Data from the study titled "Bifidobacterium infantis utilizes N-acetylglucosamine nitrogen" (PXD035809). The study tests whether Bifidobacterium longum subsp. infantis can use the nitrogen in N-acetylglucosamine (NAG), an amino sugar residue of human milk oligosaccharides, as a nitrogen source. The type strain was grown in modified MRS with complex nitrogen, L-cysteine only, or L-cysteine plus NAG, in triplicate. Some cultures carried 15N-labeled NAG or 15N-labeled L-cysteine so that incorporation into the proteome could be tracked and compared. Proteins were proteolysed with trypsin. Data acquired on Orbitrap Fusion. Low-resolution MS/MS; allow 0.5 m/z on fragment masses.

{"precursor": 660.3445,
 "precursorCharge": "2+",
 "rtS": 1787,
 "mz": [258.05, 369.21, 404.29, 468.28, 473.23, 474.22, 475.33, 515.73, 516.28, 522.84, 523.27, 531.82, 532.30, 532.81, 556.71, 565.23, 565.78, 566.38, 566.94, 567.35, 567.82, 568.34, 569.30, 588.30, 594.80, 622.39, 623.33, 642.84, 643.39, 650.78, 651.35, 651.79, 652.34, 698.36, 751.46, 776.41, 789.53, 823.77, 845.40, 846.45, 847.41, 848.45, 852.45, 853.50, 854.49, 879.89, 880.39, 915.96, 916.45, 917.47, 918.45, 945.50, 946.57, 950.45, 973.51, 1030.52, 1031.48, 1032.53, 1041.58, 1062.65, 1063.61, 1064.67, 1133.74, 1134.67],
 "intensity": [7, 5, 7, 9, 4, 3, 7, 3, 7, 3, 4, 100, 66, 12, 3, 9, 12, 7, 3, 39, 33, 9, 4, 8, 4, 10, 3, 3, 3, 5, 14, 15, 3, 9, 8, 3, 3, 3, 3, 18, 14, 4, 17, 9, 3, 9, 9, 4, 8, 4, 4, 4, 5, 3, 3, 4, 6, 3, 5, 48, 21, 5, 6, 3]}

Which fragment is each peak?
404.29 -> y4; 475.33 -> y5; 622.39 -> y6; 751.46 -> y7; 852.45 -> y8; 1062.65 -> y10; 531.82 -> y10^2; 1133.74 -> y11; 567.35 -> y11^2; 258.05 -> b3; 468.28 -> b5; 569.30 -> b6; 698.36 -> b7; 845.40 -> b8; 916.45 -> b9; 973.51 -> b10; 945.50 -> a10; 651.35 -> precursor-H2O^2; 623.33 -> y6 iso1; 853.50 -> y8 iso1; 917.47 -> b9 iso1; 1063.61 -> y10 iso1; 1134.67 -> y11 iso1

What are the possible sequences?
GEAPITEFAGSIK
How sure: 0.99
Could also be: none close

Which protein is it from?
DNA-directed RNA polymerase subunit beta' (rpoC, Q8G515, Bifidobacterium longum), residues 1050 to 1062.

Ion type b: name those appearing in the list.
b3, b5, b6, b7, b8, b9 and b10.